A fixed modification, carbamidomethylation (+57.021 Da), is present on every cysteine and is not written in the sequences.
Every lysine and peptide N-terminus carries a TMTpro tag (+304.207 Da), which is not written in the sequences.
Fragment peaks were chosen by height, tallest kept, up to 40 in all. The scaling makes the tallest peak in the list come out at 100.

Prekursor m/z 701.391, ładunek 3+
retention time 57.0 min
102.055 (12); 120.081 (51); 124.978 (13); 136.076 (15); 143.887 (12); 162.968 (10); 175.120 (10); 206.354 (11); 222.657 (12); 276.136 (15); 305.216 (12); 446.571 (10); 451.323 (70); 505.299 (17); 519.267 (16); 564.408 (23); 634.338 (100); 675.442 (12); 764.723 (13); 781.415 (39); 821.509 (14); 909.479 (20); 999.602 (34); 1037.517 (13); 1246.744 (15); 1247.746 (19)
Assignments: 451.323 [y1 +K]; 564.408 [y2 +L]; 821.509 [y4 +EQ]; 505.299 [b2 +EA]; 634.338 [b3 +E]; 781.415 [b4 +F]; 909.479 [b5 +Q]; 1037.517 [b6 +Q]; 675.442 [y3-NH3]; 276.136 [int. FQ]; 102.055 [imm. E]; 120.081 [imm. F]; 305.216 [tag ion]
Match: EAEFQQMLEQLK
Confidence in the match: 99%
Modifications: only the fixed ones
Elemental formula: C81[13C]14H154N18[15N]4O28S
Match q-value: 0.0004
Precursor neutral mass: 2101.151 Da

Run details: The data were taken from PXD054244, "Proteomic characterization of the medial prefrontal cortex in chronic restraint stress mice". The sample was prepared from Mus musculus. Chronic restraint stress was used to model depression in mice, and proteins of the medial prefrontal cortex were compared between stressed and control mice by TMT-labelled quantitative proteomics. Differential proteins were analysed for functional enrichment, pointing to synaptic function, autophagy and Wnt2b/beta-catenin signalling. Sample details: material: medial prefrontal cortex. The peptides result from digestion with trypsin. MS instrument: Orbitrap Fusion Lumos.